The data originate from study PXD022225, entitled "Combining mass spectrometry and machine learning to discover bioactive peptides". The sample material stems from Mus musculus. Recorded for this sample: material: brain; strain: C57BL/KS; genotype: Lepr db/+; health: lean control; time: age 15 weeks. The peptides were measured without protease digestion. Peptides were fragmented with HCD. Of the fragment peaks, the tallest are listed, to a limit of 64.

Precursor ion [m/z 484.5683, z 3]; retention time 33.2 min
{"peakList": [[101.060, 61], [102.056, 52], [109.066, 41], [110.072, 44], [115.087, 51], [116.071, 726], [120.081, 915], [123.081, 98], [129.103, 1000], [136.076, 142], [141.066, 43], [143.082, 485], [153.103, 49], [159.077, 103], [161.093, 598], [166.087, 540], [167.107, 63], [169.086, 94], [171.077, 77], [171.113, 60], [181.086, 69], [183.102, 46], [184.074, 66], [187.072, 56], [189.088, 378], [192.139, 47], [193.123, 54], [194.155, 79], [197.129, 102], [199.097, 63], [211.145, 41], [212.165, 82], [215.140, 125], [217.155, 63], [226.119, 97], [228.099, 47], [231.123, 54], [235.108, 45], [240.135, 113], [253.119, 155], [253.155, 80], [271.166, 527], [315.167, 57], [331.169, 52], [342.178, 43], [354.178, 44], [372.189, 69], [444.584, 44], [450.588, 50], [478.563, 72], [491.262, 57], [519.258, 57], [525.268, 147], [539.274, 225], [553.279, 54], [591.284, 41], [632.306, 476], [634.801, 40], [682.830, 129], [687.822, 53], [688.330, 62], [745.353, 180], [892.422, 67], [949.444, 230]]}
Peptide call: STGEKGFGYKGSSF, 99%
Modified residues: none
Elemental formula: C65H94N16O22
Monoisotopic mass: 1450.6729 Da
Intensity explained: 51%
Bonds covered: 10 of 13
Source protein: Peptidyl-prolyl cis-trans isomerase A (Ppia, P17742)
Position in protein: 40-53
Protein's organism: Mus musculus
Measured neutral mass: 1450.683 Da
Ions assigned: 102.056 [immonium E] | 120.081 [immonium F] | 136.076 [immonium Y] | 141.066 [TG-H2O internal] | 159.077 [TG internal] | 161.093 [a2] | 166.087 [y1] | 171.077 [b2-H2O] | 187.072 [GE internal] | 189.088 [b2] | 228.099 [b3-H2O] | 235.108 [y2-H2O] | 253.119 [y2] | 315.167 [GEK internal] | 372.189 [GEKG internal] | 478.563 [p-H2O 3+] | 519.258 [b10-H2O 2+] | 525.268 [y5] | 539.274 [y10 2+] | 591.284 [b12-H2O 2+] | 632.306 [y12 2+] | 634.801 [b13-H2O 2+] | 682.830 [y13 2+] | 688.330 [y6] | 745.353 [y7] | 892.422 [y8] | 949.444 [y9]